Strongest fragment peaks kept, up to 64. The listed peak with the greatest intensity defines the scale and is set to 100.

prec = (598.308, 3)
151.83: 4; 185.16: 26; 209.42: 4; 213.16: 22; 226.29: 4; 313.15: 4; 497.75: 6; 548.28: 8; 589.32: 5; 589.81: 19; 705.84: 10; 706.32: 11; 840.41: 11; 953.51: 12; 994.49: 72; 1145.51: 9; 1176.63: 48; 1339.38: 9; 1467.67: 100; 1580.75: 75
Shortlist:
  VLIGGEETPEGHQAVEK 0.90
Modifications: none; Theoretical neutral mass: 1791.9003 Da; Bonds covered: 5 of 16; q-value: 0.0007
Fragment annotation:
185.16	a2
213.16	b2
497.75	y9(2+)
548.28	y10(2+)
705.84	y13(2+)
994.49	y9
1467.67	y14
1580.75	y15

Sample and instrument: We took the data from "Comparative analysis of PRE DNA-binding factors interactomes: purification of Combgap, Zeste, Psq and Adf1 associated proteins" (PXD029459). Organism of origin: Drosophila melanogaster. Protease for the digest: trypsin. The spectra were recorded on Orbitrap Fusion Lumos.